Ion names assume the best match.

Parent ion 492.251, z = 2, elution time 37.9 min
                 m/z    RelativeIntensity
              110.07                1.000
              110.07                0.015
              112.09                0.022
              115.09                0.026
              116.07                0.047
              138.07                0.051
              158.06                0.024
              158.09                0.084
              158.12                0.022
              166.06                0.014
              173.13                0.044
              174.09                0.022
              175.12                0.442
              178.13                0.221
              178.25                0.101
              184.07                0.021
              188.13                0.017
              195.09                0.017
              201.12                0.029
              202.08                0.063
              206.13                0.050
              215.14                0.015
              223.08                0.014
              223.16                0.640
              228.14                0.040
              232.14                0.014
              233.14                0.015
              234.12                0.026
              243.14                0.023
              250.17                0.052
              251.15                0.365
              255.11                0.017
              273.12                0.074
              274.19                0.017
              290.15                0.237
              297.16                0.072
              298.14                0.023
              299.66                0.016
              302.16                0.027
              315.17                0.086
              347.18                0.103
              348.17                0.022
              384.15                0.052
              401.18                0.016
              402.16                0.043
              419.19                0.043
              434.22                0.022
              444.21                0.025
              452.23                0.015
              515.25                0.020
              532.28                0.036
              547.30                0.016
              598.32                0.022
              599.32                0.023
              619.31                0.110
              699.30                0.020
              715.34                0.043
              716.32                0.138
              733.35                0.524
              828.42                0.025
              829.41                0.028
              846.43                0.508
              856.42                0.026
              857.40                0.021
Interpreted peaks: 175.12: y1 +R, 290.15: y2 +D, 419.19: y3 +E, 532.28: y4 +L, 619.31: y5 +S, 733.35: y6 +N, 846.43: y7 +L, 251.15: b2 +HL, 452.23: b4 +NS, 158.09: y1-17, 273.12: y2-17, 401.18: y3-18, 402.16: y3-17, 515.25: y4-17, 715.34: y6-18, 716.32: y6-17, 828.42: y7-18, 829.41: y7-17, 233.14: b2-18, 347.18: b3-18, 348.17: b3-17, 434.22: b4-18, 547.30: b5-18, 223.16: a2, 173.13: internal SL-28, 174.09: internal NS-28, 184.07: internal NS-18, 201.12: internal SL, 202.08: internal NS, 215.14: internal LE-28, 228.14: internal LN, 243.14: internal LE, 297.16: internal LNS-18, 315.17: internal LNS, 444.21: internal NSLE, 110.07: H immonium, 112.09: R-17 immonium
Sequences that fit:
* HLNSLEDR: 99%
Mods: none | Monoisotopic mass: 982.4832 Da | Source protein: YicC family protein (Dhaf_3896, B8FSC4) | Species: Desulfitobacterium hafniense

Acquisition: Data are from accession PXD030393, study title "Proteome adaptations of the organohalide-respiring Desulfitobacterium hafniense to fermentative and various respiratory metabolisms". Organism: Desulfitobacterium hafniense DCB-2. The sample was digested using trypsin. Fragment spectra were generated by HCD and measured on Orbitrap Fusion Lumos.